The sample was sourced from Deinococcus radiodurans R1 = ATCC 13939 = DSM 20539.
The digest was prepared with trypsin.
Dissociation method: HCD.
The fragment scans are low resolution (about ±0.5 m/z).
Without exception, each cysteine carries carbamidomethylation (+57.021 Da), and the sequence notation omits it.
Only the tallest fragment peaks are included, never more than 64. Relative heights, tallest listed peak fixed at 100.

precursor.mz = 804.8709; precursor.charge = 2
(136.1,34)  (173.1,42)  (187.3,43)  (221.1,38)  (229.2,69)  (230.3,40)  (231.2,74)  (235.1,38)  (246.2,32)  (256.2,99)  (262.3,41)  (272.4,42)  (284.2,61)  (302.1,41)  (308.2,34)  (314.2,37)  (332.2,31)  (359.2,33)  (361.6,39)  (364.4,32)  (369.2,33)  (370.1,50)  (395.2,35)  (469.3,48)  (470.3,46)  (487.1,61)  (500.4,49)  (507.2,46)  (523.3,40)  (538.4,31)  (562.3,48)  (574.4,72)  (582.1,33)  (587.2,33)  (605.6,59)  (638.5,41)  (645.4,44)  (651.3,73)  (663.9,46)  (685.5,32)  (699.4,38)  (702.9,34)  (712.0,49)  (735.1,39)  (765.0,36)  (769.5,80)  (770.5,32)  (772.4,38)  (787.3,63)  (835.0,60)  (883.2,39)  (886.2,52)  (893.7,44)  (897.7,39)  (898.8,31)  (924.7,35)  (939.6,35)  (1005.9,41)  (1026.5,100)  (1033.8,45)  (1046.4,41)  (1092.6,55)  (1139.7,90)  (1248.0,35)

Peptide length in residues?
The peptide has 13 residues.

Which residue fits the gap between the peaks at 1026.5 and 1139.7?
Subtraction gives 113.2, which matches the residue mass of leucine or isoleucine (L/I) (113.1).

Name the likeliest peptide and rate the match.
VSPWIEMDQDNFK
Confidence: 98%

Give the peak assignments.
523.3 → y4
651.3 → y5 +Q
1026.5 → y8 +EMD
1139.7 → y9 +I
712.0 → y11++ +PW
187.3 → b2 +VS
284.2 → b3 +P
256.2 → a3

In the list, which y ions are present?
y4, y5, y8, y9 and y11.